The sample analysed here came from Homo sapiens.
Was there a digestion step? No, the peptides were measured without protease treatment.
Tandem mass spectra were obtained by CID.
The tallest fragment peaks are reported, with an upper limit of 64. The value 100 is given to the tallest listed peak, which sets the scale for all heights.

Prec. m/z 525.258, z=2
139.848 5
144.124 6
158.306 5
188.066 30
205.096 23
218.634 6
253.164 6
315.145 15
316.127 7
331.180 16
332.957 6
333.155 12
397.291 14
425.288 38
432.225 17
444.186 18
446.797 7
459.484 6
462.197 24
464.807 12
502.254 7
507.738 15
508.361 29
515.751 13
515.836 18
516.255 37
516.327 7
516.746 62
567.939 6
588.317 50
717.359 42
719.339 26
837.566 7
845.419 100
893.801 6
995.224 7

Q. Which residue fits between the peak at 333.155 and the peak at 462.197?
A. Observed 129.042, residue mass 129.043, matched to glutamate (E).

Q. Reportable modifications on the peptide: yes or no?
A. None.

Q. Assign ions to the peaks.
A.
205.096,y1
315.145,y2-H2O
316.127,y2-NH3
331.180,b3
333.155,y2
432.225,b4
444.186,y3-H2O
462.197,y3
516.255,p-H2O 2+
516.746,p-NH3 2+
588.317,b6
717.359,b7
719.339,y6
845.419,b8

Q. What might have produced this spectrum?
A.
#1 KAMTGVEQW (confident, 99%)

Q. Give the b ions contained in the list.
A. b3, b4, b6, b7 and b8.

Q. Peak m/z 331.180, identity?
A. The identity of the m/z 331.180 peak is b3: the first 3 residues (KAM), charge 1+.